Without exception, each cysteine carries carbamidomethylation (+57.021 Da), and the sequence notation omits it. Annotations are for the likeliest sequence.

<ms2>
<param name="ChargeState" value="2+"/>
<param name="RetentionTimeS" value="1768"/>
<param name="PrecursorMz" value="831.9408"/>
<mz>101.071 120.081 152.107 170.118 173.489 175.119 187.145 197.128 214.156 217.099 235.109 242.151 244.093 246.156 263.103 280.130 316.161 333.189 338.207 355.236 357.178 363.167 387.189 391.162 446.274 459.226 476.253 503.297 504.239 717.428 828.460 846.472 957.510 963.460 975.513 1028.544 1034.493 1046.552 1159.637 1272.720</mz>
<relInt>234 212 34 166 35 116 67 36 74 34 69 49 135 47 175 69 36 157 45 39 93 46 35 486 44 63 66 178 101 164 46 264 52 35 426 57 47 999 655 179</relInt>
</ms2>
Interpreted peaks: y1 +R = 175.119; y2 +A = 246.156; y3 +S = 333.189; y4 +I = 446.274; y5 +G = 503.297; y6 +K(hib) = 717.428; y7 +E = 846.472; y8 +E = 975.513; y9 +A = 1046.552; y10 +L = 1159.637; y11 +L = 1272.720; b2 +FD = 263.103; b3 +Q = 391.162; y3-NH3 = 316.161; y7-H2O = 828.460; y8-H2O = 957.510; y9-H2O = 1028.544; a2 = 235.109; a3 = 363.167; QL-CO internal = 214.156; QL internal = 242.151; DQ internal = 244.093; QLL internal = 355.236; DQL internal = 357.178; Imm-Q = 101.071; Imm-F = 120.081
Hits:
1. FDQLLAEEK(hib)GISAR [90%]
Formula: C73H119N19O25; Backbone bonds with an ion: 12 of 13; Protein match: Myosin-10 (Myh10, Q61879); Measured neutral mass: 1661.867 Da

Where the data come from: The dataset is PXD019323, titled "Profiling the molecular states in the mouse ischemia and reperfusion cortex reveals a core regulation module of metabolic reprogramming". The sample was taken from Mus musculus. Proteolysis was carried out with trypsin. The measurements used Q Exactive Plus as the mass spectrometer and HCD for fragmentation.